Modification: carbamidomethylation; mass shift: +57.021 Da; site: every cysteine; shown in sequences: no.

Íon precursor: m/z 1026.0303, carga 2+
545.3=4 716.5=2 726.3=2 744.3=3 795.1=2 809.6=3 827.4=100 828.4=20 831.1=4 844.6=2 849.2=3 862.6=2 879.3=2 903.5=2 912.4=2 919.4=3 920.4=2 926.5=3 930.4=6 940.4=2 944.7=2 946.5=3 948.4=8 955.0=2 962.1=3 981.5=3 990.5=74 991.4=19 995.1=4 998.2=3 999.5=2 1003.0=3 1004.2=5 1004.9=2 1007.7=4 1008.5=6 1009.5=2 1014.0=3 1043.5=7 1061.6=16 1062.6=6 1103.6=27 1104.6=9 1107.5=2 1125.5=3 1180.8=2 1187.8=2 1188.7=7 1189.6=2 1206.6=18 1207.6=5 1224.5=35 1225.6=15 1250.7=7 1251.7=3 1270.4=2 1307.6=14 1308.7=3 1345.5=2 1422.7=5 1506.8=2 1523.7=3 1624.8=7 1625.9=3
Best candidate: VDLVTTDGFLYPNAELQR 99%
Formula: C92H143N23O30 | Mass error: +4.4 ppm | Share of listed intensity explained: 80% | Backbone bonds with an ion: 10 of 17 | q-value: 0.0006 | From protein: Pantothenate kinase (coaA, P9WPA7) | Location: 123-140 | Organism: Mycobacterium tuberculosis | Measured neutral mass: 2050.046 Da
Ion assignments: y_4 at 545.3, b_7-H2O at 726.3, b_7 at 744.3, y_7 at 827.4, y_7 M+1 at 828.4, y_15^2 at 862.6, b_9-H2O at 930.4, b_9 at 948.4, y_8 at 990.5, y_8 M+1 at 991.4, b_10-H2O at 1043.5, b_10 at 1061.6, b_10 M+1 at 1062.6, y_9 at 1103.6, y_9 M+1 at 1104.6, b_11-H2O at 1206.6, b_11-H2O M+1 at 1207.6, b_11 at 1224.5, b_11 M+1 at 1225.6, y_10 at 1250.7, y_10 M+1 at 1251.7, y_11 at 1307.6, y_11 M+1 at 1308.7, y_12 at 1422.7, b_14 at 1506.8, y_13 at 1523.7, y_14 at 1624.8, y_14 M+1 at 1625.9

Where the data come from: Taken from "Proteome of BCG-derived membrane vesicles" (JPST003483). Organism(s): Mycobacterium tuberculosis variant bovis BCG. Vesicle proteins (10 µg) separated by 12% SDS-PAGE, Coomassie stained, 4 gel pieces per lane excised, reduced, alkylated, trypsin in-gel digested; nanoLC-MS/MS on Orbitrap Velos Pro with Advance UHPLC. Conditions of this sample: strain: BCG; material: membrane vesicles; extract: SDS-PAGE in-gel tryptic digest. Proteolytic enzyme: trypsin. The instrument was LTQ Orbitrap Velos Pro. Fragment m/z values are accurate only to about 0.5.